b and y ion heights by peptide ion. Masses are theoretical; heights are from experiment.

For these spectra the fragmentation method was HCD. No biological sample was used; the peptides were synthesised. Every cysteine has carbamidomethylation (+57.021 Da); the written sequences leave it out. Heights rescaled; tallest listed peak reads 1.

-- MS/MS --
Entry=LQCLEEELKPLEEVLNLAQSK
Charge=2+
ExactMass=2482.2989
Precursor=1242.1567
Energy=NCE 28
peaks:
234.145|0.08 = y2,
362.203|0.21 = y3,
402.181|0.14 = b3,
433.241|0.33 = y4,
546.325|0.13 = y5,
644.307|0.18 = b5,
660.367|0.19 = y6,
902.392|0.30 = b7,
1015.477|0.30 = b8,
1026.040|0.10 = b17++,
1121.585|0.16 = y19++,
1143.571|0.16 = b9,
1340.742|1.00 = y12,
1468.837|0.25 = y13

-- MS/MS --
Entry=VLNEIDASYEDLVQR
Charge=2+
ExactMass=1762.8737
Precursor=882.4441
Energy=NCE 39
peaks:
175.119|0.45 = y1,
213.160|0.51 = b2,
303.178|0.25 = y2,
327.203|0.42 = b3,
402.246|0.20 = y3,
456.245|0.25 = b4,
515.330|1.00 = y4,
630.357|0.30 = y5,
759.400|0.20 = y6,
922.463|0.35 = y7,
1009.495|0.57 = y8,
1080.532|0.77 = y9,
1195.559|0.88 = y10,
1308.643|0.31 = y11,
1437.686|0.09 = y12,
1551.729|0.07 = y13

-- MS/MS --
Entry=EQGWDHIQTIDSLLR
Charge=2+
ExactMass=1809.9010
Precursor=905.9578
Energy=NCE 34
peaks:
175.119|0.37 = y1,
258.108|0.11 = b2,
288.203|0.08 = y2,
315.130|0.11 = b3,
401.287|0.06 = y3,
488.319|0.99 = y4,
598.343|0.22 = y10++,
603.346|0.24 = y5,
616.236|0.04 = b5,
655.857|0.08 = y11++,
716.430|0.19 = y6,
748.896|0.04 = y12++,
753.295|0.31 = b6,
777.407|0.14 = y13++,
817.478|0.49 = y7,
866.379|0.12 = b7,
945.536|1.00 = y8,
994.438|0.06 = b8,
1058.620|0.72 = y9,
1095.485|0.01 = b9,
1195.679|0.43 = y10,
1310.706|0.30 = y11,
1323.596|0.04 = b11,
1496.786|0.04 = y12,
1553.807|0.10 = y13

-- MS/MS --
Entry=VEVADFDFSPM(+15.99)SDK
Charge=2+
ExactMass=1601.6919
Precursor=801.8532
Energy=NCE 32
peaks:
147.113|0.13 = y1,
229.118|1.00 = b2,
328.187|0.20 = b3,
349.172|0.05 = y3,
399.224|0.06 = b4,
593.260|0.44 = y5,
680.292|0.19 = y6,
827.360|0.14 = y7,
942.387|0.13 = y8,
1089.456|0.14 = y9,
1204.483|0.13 = y10,
1275.520|0.17 = y11,
1374.588|0.06 = y12

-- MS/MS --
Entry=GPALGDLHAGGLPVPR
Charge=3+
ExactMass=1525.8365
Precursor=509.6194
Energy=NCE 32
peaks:
155.081|0.83 = b2,
175.119|0.07 = y1,
226.119|0.77 = b3,
234.650|0.05 = y4++,
272.172|0.21 = y2,
339.203|0.11 = b4,
371.240|0.04 = y3,
381.201|0.03 = b8++,
396.224|0.03 = b5,
445.230|0.04 = b10++,
452.262|0.68 = y9++,
468.293|0.53 = y4,
508.804|0.34 = y10++,
566.317|0.08 = y11++,
581.377|0.04 = y5,
594.828|0.81 = y12++,
638.398|0.14 = y6,
651.370|0.65 = y13++,
686.888|1.00 = y14++,
695.420|0.78 = y7,
761.394|0.02 = b8,
766.457|0.93 = y8,
903.516|0.20 = y9,
1016.600|0.02 = y10,
1188.648|0.03 = y12

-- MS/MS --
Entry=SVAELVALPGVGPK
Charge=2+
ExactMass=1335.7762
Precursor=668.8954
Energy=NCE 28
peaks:
147.113|0.15 = y1,
187.108|0.28 = b2,
244.166|0.18 = y2,
258.145|0.23 = b3,
301.187|0.17 = y3,
387.187|0.36 = b4,
500.271|0.31 = b5,
554.330|0.71 = y6,
599.340|0.21 = b6,
667.414|0.40 = y7,
670.377|0.10 = b7,
738.451|1.00 = y8,
837.519|0.78 = y9,
950.603|0.25 = y10,
1079.646|0.09 = y11,
1150.683|0.12 = y12

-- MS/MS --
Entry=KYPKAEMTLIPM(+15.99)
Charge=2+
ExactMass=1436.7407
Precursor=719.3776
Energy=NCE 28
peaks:
166.053|0.08 = y1,
263.106|1.00 = y2,
292.166|0.01 = b2,
376.190|0.03 = y3,
517.313|0.01 = b4,
531.786|0.02 = b9++,
588.328|0.02 = b10++,
636.855|0.01 = b11++,
717.393|0.01 = b6,
848.433|0.01 = b7,
949.481|0.01 = b8,
1062.565|0.07 = b9,
1146.590|0.01 = y10,
1175.649|0.34 = b10

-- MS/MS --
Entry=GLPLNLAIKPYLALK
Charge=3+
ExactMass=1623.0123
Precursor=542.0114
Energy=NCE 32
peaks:
147.113|0.28 = y1,
171.113|0.36 = b2,
260.197|0.15 = y2,
268.166|0.08 = b3,
331.234|0.10 = y3,
352.721|0.20 = y6++,
416.768|0.09 = y7++,
444.318|0.04 = y4,
495.293|0.10 = b5,
508.829|0.08 = y9++,
565.371|0.10 = y10++,
622.392|0.72 = y11++,
678.934|0.50 = y12++,
704.434|0.60 = y6,
727.461|1.00 = y13++,
832.529|0.23 = y7,
945.613|0.16 = y8,
1016.650|0.26 = y9,
1017.646|0.11 = b10,
1129.734|0.05 = y10,
1243.777|0.05 = y11

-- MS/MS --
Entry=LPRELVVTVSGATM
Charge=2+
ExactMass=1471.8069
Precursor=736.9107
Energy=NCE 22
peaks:
150.058|0.11 = y1,
251.106|0.92 = y2,
322.143|0.07 = y3,
367.245|0.02 = b3,
379.165|0.08 = y4,
454.782|0.06 = b8++,
466.197|0.50 = y5,
504.316|0.11 = b9++,
547.832|0.09 = b10++,
565.265|0.13 = y6,
576.343|0.23 = b11++,
609.372|0.06 = b5,
611.861|0.72 = b12++,
662.385|1.00 = b13++,
666.313|0.32 = y7,
680.369|0.08 = y13++,
708.440|0.23 = b6,
765.381|0.13 = y8,
807.509|0.54 = b7,
864.450|0.03 = y9,
908.556|0.21 = b8,
1007.625|0.67 = b9,
1094.657|0.26 = b10,
1151.678|0.12 = b11,
1222.715|0.66 = b12,
1323.763|0.03 = b13

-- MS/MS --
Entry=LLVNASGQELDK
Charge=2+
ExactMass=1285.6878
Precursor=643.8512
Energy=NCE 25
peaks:
147.113|0.14 = y1,
227.175|1.00 = b2,
262.140|0.07 = y2,
326.244|0.20 = b3,
375.224|0.05 = y3,
440.287|0.06 = b4,
481.233|0.04 = y9++,
504.266|0.05 = y4,
511.324|0.07 = b5,
530.767|0.22 = y10++,
587.309|0.08 = y11++,
632.325|0.09 = y5,
689.346|0.20 = y6,
776.378|0.46 = y7,
847.416|0.25 = y8,
961.458|0.63 = y9,
1060.527|0.46 = y10

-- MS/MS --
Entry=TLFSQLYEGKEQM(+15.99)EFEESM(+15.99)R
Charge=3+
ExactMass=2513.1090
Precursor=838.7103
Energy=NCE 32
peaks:
175.119|0.29 = y1,
215.139|1.00 = b2,
362.207|0.19 = b3,
409.186|0.14 = y3,
538.229|0.09 = y4,
577.298|0.04 = b5,
667.272|0.12 = y5,
766.821|0.27 = y12++,
814.340|0.16 = y6,
831.343|0.24 = y13++,
912.874|0.49 = y14++,
943.383|0.13 = y7,
969.416|0.33 = y15++,
1033.446|0.05 = y16++,
1076.962|0.35 = y17++,
1150.496|0.27 = y18++,
1347.519|0.04 = y10

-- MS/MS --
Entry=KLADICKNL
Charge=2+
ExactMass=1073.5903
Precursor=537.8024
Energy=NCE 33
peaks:
132.102|0.59 = y1,
242.186|0.18 = b2,
246.145|0.43 = y2,
374.240|0.33 = y3,
428.250|0.47 = b4,
472.255|0.60 = b8++,
534.270|0.45 = y4,
541.334|0.45 = b5,
647.354|0.22 = y5,
701.365|0.56 = b6,
829.460|1.00 = b7,
833.419|0.70 = y7,
946.503|0.40 = y8